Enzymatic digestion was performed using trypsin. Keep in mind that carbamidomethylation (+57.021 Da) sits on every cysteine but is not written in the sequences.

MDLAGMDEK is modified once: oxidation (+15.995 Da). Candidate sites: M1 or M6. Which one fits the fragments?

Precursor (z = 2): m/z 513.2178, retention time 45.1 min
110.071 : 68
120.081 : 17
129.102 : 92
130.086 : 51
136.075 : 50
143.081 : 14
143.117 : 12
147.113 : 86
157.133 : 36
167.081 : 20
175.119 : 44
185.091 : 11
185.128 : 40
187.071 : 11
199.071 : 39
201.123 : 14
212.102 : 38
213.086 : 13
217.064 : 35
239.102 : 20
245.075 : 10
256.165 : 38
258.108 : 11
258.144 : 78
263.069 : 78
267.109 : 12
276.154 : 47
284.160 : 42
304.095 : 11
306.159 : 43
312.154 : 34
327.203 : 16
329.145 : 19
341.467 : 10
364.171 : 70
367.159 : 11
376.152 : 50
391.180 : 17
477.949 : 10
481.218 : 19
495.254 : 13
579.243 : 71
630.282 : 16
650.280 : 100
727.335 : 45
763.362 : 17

M1 is the modified position, so the peptide reads M[Oxidation]DLAGMDEK. It is M1, and not M6, that fits b2 at 263.069, y5 at 579.243 and y6 at 650.280.

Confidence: 0.99
Peak labels:
m/z 129.10: y1-H2O
m/z 130.09: y1-NH3
m/z 147.11: y1
m/z 199.07: b2-CH4SO
m/z 258.14: y2-H2O
m/z 263.07: b2
m/z 276.15: y2
m/z 304.10: internal-GMD
m/z 312.15: b3-CH4SO
m/z 376.15: b3
m/z 391.18: y3
m/z 481.22: precursor-CH4SO++
m/z 579.24: y5
m/z 650.28: y6
m/z 763.36: y7